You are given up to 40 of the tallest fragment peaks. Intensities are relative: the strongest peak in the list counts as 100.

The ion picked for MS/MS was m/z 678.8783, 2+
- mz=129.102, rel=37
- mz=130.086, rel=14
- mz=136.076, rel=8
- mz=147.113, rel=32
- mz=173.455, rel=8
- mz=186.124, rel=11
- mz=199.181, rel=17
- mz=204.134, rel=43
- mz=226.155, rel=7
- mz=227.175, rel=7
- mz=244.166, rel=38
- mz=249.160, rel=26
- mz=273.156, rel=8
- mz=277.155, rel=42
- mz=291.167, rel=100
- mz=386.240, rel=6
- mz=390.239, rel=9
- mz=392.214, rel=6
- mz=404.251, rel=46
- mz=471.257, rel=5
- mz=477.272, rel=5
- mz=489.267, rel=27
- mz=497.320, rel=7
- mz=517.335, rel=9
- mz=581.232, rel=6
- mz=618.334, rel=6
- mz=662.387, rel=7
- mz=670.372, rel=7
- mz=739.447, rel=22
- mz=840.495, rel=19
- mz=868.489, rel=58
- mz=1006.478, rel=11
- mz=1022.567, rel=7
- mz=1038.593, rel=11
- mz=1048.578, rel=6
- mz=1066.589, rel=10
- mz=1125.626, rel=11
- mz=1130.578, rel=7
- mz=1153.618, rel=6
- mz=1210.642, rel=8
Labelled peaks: y1-H2O (129.102) | y1-NH3 (130.086) | y1 (147.113) | y2-H2O (186.124) | a2 (199.181) | y2 (204.134) | b2 (227.175) | y3-H2O (273.156) | y3 (291.167) | y4 (392.214) | y5-H2O (471.257) | y5 (489.267) | b4 (497.320) | b6 (739.447) | a7 (840.495) | b7 (868.489) | a9 (1038.593) | b9-H2O (1048.578) | b9 (1066.589) | a10 (1125.626) | y10 (1130.578) | b10 (1153.618) | b11 (1210.642)
Interpretation: LINRLEEPTSGK
Assignment confidence: confident
Modified residues: none
Calculated monoisotopic mass: 1355.7409 Da
Intensity explained: 66%
Backbone bonds with an ion: 8 of 11
Stretches of unproven order: N3-R4, L5-E6

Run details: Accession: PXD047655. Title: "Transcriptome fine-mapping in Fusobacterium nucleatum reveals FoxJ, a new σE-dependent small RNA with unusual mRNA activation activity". Sample species: Fusobacterium nucleatum subsp. nucleatum ATCC 23726. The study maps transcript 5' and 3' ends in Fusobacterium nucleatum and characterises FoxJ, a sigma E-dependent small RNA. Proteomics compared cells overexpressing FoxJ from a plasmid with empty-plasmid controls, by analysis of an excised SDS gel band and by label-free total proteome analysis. Digestion was done with trypsin. Note that the data were acquired on Orbitrap Fusion with HCD fragmentation.